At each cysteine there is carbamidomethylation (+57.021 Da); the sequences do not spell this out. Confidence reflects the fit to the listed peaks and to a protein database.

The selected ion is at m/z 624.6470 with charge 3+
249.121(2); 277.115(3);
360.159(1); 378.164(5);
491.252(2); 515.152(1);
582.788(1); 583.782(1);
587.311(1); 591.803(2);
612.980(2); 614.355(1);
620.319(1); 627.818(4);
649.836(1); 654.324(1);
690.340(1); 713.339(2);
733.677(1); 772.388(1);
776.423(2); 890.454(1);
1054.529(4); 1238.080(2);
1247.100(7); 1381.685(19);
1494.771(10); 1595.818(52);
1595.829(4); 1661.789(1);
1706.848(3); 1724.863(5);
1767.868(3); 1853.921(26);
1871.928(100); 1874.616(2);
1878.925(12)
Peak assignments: 249.121 -> a2 | 277.115 -> b2 | 360.159 -> b3-H2O | 378.164 -> b3 | 491.252 -> b4 | 582.788 -> y10-H2O++ | 591.803 -> y10++ | 690.340 -> b6 | 1054.529 -> y9 | 1381.685 -> y12 | 1494.771 -> y13 | 1595.818 -> y14 | 1706.848 -> y15-H2O | 1724.863 -> y15 | 1871.928 -> precursor
Proposed peptide: FETLQAQAGK[hydroxyisobutyryl]HGDDLR
Chance of being right: 40%
Precursor neutral mass: 1870.919 Da

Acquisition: Species of origin: Mus musculus. The sample: material: kidney. The proteins had been digested by trypsin. The measurements were made on timsTOF Pro. Peaks come from MaxQuant's processed lists, in which most multiply charged fragments are given as 1+.